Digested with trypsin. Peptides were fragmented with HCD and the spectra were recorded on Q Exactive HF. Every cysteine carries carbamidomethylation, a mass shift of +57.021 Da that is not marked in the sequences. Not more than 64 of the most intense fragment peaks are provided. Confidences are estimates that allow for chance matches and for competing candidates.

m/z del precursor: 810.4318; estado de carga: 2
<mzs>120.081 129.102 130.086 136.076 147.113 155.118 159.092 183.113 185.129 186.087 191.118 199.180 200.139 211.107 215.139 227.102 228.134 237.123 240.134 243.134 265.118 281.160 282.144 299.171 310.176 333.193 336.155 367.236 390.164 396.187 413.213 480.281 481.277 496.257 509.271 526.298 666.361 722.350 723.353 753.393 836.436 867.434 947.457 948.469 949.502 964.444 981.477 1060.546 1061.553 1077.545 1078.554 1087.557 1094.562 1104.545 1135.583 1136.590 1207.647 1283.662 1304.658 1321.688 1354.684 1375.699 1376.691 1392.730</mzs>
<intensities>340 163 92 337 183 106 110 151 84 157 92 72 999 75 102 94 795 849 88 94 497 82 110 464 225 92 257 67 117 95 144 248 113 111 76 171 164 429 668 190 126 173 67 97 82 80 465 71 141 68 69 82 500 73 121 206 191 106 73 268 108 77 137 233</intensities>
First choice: NLANLLNNSWGLYK
Estimated probability: 50%
Runners-up: NLANLLNSNWGLYK (45%)
Observed mass: 1618.849 Da
Assignments for the first candidate:
129.102 y(1)-H2O
130.086 y(1)-NH3
136.076 imm. Y
147.113 y(1)
159.092 imm. W
185.129 internal LA
186.087 internal AN
200.139 a(2)
211.107 b(2)-NH3
228.134 b(2)
281.160 b(3)-H2O
282.144 b(3)-NH3
299.171 b(3)
310.176 y(2)
396.187 b(4)-NH3
413.213 b(4)
480.281 y(4)
509.271 b(5)-NH3
526.298 b(5)
666.361 y(5)
753.393 y(6)
867.434 y(7)
964.444 y(8)-NH3
981.477 y(8)
1077.545 y(9)-NH3
1078.554 y(9)-NH3 iso1
1094.562 y(9)
1207.647 y(10)
1304.658 y(11)-NH3
1321.688 y(11)
1375.699 y(12)-NH3
1392.730 y(12)